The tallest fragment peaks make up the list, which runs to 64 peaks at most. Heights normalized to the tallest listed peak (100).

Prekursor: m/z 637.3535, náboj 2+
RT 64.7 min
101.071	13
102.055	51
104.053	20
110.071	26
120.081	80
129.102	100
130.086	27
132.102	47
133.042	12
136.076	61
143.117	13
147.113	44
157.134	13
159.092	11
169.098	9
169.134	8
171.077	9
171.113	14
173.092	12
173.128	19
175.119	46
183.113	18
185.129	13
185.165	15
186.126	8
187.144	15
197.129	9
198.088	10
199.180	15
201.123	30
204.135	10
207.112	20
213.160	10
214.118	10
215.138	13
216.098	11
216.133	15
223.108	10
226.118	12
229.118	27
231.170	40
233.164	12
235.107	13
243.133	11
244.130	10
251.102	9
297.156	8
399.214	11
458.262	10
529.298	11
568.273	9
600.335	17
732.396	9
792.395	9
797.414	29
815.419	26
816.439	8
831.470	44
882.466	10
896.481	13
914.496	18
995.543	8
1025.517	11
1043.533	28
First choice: SKIEAAGGTVEVI
Reliability: almost certain, 99%
PTMs: none; Theoretical neutral mass: 1272.6925 Da; Precursor error: -0.1 ppm; Bond coverage: 8 of 12; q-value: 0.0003; Observed mass: 1272.692 Da; Stretches of unproven order: S1-K2, I3-E4, G7-T9
Ion assignments:
102.055  Imm-E
132.102  y(1)
198.088  internal GGT-H2O
213.160  y(2)-H2O
216.098  internal GGT
216.133  b(2)
231.170  y(2)
399.214  b(9)-H2O²⁺
458.262  b(4)
529.298  b(5)
600.335  b(6)
797.414  b(9)-H2O
815.419  b(9)
816.439  y(9)
896.481  b(10)-H2O
914.496  b(10)
1025.517  b(11)-H2O
1043.533  b(11)

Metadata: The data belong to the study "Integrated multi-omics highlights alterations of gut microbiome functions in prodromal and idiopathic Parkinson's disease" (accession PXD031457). For digestion, trypsin was used. Instrument used: Q Exactive HF.